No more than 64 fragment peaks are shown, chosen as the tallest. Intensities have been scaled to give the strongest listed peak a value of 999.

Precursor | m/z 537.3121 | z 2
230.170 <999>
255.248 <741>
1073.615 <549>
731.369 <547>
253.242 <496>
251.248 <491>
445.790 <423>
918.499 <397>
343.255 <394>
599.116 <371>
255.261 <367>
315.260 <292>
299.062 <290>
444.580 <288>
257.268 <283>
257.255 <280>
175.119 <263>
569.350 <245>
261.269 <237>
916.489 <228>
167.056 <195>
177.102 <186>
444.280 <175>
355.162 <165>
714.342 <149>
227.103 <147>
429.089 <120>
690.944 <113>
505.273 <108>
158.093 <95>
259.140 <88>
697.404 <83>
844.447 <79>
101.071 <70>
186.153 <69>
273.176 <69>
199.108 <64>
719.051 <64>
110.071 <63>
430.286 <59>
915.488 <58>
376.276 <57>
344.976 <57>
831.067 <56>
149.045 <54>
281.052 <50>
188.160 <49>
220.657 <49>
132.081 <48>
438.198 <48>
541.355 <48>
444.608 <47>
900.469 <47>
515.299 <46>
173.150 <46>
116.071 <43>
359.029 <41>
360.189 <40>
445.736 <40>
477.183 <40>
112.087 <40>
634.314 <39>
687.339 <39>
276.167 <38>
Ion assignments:
- 101.071: imm(Q)
- 112.087: imm(R-NH3)
- 158.093: y1-NH3
- 175.119: y1
- 230.170: tag ion
- 259.140: y2-NH3
- 276.167: y2
- 315.260: a1
- 343.255: b1
- 355.162: PEQ internal
- 360.189: y3-NH3
- 505.273: y4
- 541.355: a3
- 569.350: b3
- 634.314: y5
- 697.404: b4
- 714.342: y6-NH3
- 731.369: y6
- 1073.615: p
Peptide call: [TMT6plex]-LPEQTTR
Match probability: 99%
Modifications: a TMT 6/10/11-plex tag on the N-terminus; Formula: C43[13C]4H81N12[15N]O15; Calculated monoisotopic mass: 1072.6080 Da; Mass error: +1.6 ppm; Bonds covered: 6 of 6; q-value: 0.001; Residues whose order the peaks leave open: none

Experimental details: Sample source (organism): Cyprinodon variegatus. Sample conditions: run type: fraction series; material: liver; sex: male; TMT mix: 5 ethinyl estradiol 100 ng/L pools and 5 solvent control (DMSO) pools; time: 7 days exposure. The protein sample was treated with trypsin for digestion. Analysis was carried out on LTQ Orbitrap Elite.